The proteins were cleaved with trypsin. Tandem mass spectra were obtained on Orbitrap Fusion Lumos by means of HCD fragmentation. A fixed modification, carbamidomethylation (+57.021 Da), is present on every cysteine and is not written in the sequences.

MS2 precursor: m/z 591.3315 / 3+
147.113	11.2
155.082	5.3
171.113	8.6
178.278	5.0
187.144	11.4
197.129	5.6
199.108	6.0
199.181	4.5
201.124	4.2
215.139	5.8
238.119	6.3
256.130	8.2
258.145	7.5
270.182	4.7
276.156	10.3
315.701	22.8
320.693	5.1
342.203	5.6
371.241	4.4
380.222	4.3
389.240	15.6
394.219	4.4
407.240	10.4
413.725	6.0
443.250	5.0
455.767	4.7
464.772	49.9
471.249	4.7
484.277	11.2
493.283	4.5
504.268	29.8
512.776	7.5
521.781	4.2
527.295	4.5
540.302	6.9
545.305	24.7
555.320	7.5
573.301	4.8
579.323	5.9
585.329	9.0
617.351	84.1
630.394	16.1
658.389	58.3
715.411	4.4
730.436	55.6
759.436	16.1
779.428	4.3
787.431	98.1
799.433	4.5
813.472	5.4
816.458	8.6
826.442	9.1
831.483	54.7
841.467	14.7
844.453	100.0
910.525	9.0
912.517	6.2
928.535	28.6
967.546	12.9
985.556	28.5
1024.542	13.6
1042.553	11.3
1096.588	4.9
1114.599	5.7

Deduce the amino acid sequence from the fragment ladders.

Precursor record: m/z 591.3315 | charge 3+ | neutral mass 1770.973 Da.

Reading the y ions from the C-terminus, with water plus a proton (19.018) as the start:
y1 147.113: +128.095 = K
y2 276.156: +129.043 = E
y3 389.240: +113.084 = L/I
y4 504.268: +115.028 = D
y5 617.351: +113.083 = L/I
y6 730.436: +113.085 = L/I
y7 831.483: +101.047 = T
y8 928.535: +97.052 = P
y9 985.556: +57.021 = G
y10 1114.599: +129.043 = E
Beyond the last y ion, up to the whole peptide (MH+): 657.38 = a gap (residues unknown)

Beginning at a proton (1.007), read the b ions from the N-terminus:
b2 215.139: +214.132 = possibly L/I + T (order not shown)
b3 371.241: +156.102 = R
b5 545.305: +174.064 = a mass that would fit S + S
b6 658.389: +113.084 = L/I
b7 787.431: +129.042 = E
b8 844.453: +57.022 = G
b10 1042.553: +198.100 = possibly P + T (order not shown)

Sequence with mass gaps: [214.132 Da]R[174.064 Da]LEGPTLLDLEK. L stands for leucine or isoleucine, which have the same mass.

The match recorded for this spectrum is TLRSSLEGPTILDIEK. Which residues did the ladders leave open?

214.132: TL, 214.132 by calculation
174.064: SS, 174.064 by calculation
The peptide's calculated mass is 1770.973 Da.

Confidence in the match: high, 99%
Annotation: 147.113 = y1 | 155.082 = internal GP | 171.113 = internal PT-CO | 187.144 = a2 | 197.129 = b2-H2O | 199.108 = internal PT | 201.124 = internal SL | 215.139 = b2 | 238.119 = internal GPT-H2O | 256.130 = internal GPT | 258.145 = y2-H2O | 276.156 = y2 | 320.693 = b6-H2O^2 | 342.203 = internal ILD | 371.241 = b3 | 389.240 = y3 | 394.219 = b7^2 | 407.240 = y7-H2O^2 | 413.725 = b8-H2O^2 | 443.250 = internal TILD | 455.767 = y8-H2O^2 | 464.772 = y8^2 | 471.249 = internal LDIE | 484.277 = y9-H2O^2 | 493.283 = y9^2 | 504.268 = y4 | 512.776 = b10-H2O^2 | 521.781 = b10^2 | 527.295 = b5-H2O | 540.302 = internal PTILD | 545.305 = b5 | 585.329 = p-H2O^3 | 617.351 = y5 | 630.394 = a6 | 658.389 = b6 | 730.436 = y6 | 759.436 = a7 | 779.428 = y14^2 | 787.431 = b7 | 813.472 = y7-H2O | 816.458 = a8 | 826.442 = b8-H2O | 831.483 = y7 | 844.453 = b8 | 910.525 = y8-H2O | 928.535 = y8 | 967.546 = y9-H2O | 985.556 = y9 | 1024.542 = b10-H2O | 1042.553 = b10 | 1096.588 = y10-H2O | 1114.599 = y10